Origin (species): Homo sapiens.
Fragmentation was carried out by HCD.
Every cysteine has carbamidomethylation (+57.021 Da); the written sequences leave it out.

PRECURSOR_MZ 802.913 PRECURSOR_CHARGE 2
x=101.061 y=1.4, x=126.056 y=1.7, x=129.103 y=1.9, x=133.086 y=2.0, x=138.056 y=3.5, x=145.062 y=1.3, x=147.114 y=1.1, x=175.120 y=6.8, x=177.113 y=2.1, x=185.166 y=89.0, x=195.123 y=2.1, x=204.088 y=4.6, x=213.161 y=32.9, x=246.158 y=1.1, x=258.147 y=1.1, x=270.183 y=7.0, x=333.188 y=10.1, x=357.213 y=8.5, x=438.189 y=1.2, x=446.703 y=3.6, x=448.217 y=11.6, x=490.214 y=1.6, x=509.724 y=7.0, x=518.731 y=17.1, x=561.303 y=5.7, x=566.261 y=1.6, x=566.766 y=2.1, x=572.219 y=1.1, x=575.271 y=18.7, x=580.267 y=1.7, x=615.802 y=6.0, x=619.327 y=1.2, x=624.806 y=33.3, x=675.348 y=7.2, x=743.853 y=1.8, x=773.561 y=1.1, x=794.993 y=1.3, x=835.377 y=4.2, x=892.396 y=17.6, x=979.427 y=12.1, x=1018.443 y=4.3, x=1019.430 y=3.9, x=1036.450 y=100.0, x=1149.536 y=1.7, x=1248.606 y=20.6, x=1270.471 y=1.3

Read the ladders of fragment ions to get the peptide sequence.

Converting the precursor at m/z 802.913 (2+) to neutral mass gives 1603.811 Da.

y series, C-terminal end first, starting from the mass of water plus a proton (19.018):
y1 175.120: +156.102 = R
y2 246.158: +71.038 = A
y3 333.188: +87.030 = S
y4 448.217: +115.029 = D
y5 561.303: +113.086 = L/I
y6 675.348: +114.045 = N
y7 835.377: +160.029 = C(+57.02)
y8 892.396: +57.019 = G
y9 979.427: +87.031 = S
y10 1036.450: +57.023 = G
y11 1149.536: +113.086 = L/I
y12 1248.606: +99.070 = V
Going from the last y ion to the whole peptide (MH+): 356.21 = an unassigned stretch

Reading, N- to C-terminus: [356.21]VLGSGCNLDSAR (unresolved stretches are given as masses). Any L could be I.

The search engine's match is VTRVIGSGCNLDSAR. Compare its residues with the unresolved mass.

356.21 Da is VTR, whose residues add up to 356.217.
The peptide's calculated mass is 1603.810 Da.

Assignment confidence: 90%
Ions assigned: {"145.062": "internal GS", "175.120": "y1", "185.166": "internal VI-CO", "213.161": "internal VI", "246.158": "y2", "258.147": "internal IGS", "270.183": "internal VIG", "333.188": "y3", "357.213": "internal VIGS", "438.189": "y8-NH3 2+", "446.703": "y8 2+", "448.217": "y4", "490.214": "y9 2+", "509.724": "y10-H2O 2+", "518.731": "y10 2+", "561.303": "y5", "566.261": "y11-H2O 2+", "566.766": "y11-NH3 2+", "575.271": "y11 2+", "615.802": "y12-H2O 2+", "624.806": "y12 2+", "675.348": "y6", "835.377": "y7", "892.396": "y8", "979.427": "y9", "1018.443": "y10-H2O", "1019.430": "y10-NH3", "1036.450": "y10", "1149.536": "y11", "1248.606": "y12"}